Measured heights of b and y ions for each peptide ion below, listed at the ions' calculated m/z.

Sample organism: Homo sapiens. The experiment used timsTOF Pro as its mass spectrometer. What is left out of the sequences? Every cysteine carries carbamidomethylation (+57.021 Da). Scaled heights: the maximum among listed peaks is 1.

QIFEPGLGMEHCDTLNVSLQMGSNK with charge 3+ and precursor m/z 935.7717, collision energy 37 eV
242.150; 0.43 [b2]
405.209; 0.23 [y4]
518.261; 0.62 [b4]
536.250; 0.53 [y5]
539.271; 0.72 [y10^2]
615.314; 0.41 [b5]
664.308; 0.32 [y6]
777.392; 0.13 [y7]
785.419; 0.21 [b7]
852.396; 0.37 [y15^2]
864.424; 0.84 [y8]
864.890; 0.48 [b15^2]
963.493; 0.31 [y9]
1010.948; 1.00 [y18^2]
1077.536; 0.28 [y10]
1102.524; 0.31 [b10]
1135.533; 0.32 [b20^2]
1144.527; 0.65 [y21^2]
1201.053; 0.42 [b21^2]
1209.048; 0.38 [y22^2]
1282.583; 0.38 [y23^2]

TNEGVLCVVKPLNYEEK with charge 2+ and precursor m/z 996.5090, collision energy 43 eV
402.162; 0.62 [b4]
405.198; 1.00 [y3]
501.230; 0.76 [b5]
568.261; 0.79 [y4]
682.304; 0.87 [y5]
795.388; 0.49 [y6]
873.413; 0.28 [b8]
892.441; 0.21 [y7]
1020.536; 0.32 [y8]
1218.673; 0.95 [y10]
1491.788; 0.63 [y12]

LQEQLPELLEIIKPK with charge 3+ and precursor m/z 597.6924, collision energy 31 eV
244.166; 0.98 [y2]
371.193; 0.58 [b3]
485.345; 0.56 [y4]
590.371; 0.57 [y10^2]
598.429; 0.35 [y5]
612.335; 0.55 [b5]
646.913; 1.00 [y11^2]
709.388; 0.28 [b6]
727.471; 0.44 [y6]
840.555; 0.16 [y7]
951.515; 0.41 [b8]
953.639; 0.79 [y8]
1179.735; 0.28 [y10]

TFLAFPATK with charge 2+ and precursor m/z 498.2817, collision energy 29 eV
248.160; 0.33 [y2]
249.123; 0.33 [b2]
319.198; 0.35 [y3]
416.250; 0.81 [y4]
563.319; 0.78 [y5]
634.356; 1.00 [y6]
747.440; 0.80 [y7]
894.508; 0.40 [y8]

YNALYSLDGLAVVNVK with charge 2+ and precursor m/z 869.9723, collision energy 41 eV
349.151; 0.64 [b3]
462.235; 0.82 [b4]
558.361; 1.00 [y5]
625.298; 0.49 [b5]
629.398; 0.28 [y6]
712.330; 0.72 [b6]
799.504; 0.43 [y8]
914.531; 0.71 [y9]
1027.615; 0.57 [y10]
1114.647; 0.53 [y11]
1277.710; 0.68 [y12]
1390.794; 0.36 [y13]

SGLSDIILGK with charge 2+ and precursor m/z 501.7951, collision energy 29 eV
317.218; 0.72 [y3]
345.177; 0.50 [b4]
430.302; 0.42 [y4]
543.386; 1.00 [y5]
658.413; 0.36 [y6]
745.445; 0.62 [y7]
858.529; 0.89 [y8]
915.551; 0.32 [y9]

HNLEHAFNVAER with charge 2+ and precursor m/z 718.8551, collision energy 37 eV
252.109; 0.63 [b2]
304.162; 0.38 [y2]
365.193; 0.63 [b3]
375.199; 1.00 [y3]
494.236; 0.84 [b4]
588.310; 0.19 [y5]
631.295; 0.51 [b5]
702.332; 0.56 [b6]
735.378; 0.55 [y6]
806.416; 0.63 [y7]
943.474; 0.33 [y8]
1072.517; 0.38 [y9]
1185.601; 0.66 [y10]
1299.644; 0.40 [y11]

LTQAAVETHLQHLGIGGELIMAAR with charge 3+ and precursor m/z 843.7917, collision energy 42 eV
215.139; 0.44 [b2]
414.235; 0.29 [b4]
485.272; 0.68 [b5]
584.340; 0.35 [b6]
665.349; 0.56 [b12^2]
669.372; 0.32 [y13^2]
674.402; 0.28 [y6]
721.891; 0.65 [b13^2]
750.402; 0.39 [b14^2]
803.444; 0.40 [y7]
814.430; 0.41 [b8]
835.455; 0.31 [b16^2]
858.472; 0.59 [y16^2]
860.466; 0.31 [y8]
908.996; 0.26 [y17^2]
917.487; 0.39 [y9]
973.517; 0.43 [y18^2]
1023.052; 0.57 [y19^2]
1030.571; 0.32 [y10]
1058.570; 1.00 [y20^2]
1064.573; 0.22 [b10]
1087.593; 0.53 [y11]
1094.089; 0.62 [y21^2]
1158.118; 0.39 [y22^2]
1200.677; 0.24 [y12]
1208.642; 0.26 [y23^2]

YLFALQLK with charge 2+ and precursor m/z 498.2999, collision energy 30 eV
388.255; 0.37 [y3]
495.260; 0.05 [b4]
501.340; 0.10 [y4]
572.377; 0.27 [y5]
719.445; 1.00 [y6]
832.529; 0.35 [y7]

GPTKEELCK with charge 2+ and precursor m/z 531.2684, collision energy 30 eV
256.129; 0.57 [b3]
307.143; 0.67 [y2]
384.224; 1.00 [b4]
549.270; 0.63 [y4]
642.309; 0.89 [b6]
678.313; 0.64 [y5]
755.393; 0.80 [b7]
806.408; 0.70 [y6]
907.455; 0.32 [y7]
915.424; 0.25 [b8]